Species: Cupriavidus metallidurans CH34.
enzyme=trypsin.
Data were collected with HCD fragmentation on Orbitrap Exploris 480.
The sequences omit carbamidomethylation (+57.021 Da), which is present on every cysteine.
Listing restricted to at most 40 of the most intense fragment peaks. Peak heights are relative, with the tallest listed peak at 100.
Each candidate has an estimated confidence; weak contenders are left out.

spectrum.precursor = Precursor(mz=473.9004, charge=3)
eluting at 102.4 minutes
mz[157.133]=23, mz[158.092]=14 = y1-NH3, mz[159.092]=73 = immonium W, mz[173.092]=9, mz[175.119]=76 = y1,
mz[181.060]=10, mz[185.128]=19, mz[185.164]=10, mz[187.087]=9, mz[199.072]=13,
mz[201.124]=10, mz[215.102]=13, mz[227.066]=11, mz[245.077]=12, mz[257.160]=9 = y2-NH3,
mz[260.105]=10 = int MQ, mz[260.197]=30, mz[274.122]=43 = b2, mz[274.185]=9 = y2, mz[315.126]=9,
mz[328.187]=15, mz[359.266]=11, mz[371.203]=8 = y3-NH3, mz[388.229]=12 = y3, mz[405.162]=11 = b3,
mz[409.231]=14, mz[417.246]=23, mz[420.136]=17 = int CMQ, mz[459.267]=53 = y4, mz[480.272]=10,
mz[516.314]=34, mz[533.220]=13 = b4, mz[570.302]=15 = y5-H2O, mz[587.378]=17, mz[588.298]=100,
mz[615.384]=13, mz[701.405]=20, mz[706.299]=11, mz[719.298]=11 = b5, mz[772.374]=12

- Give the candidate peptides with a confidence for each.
  LCMQWLEANVR, 99%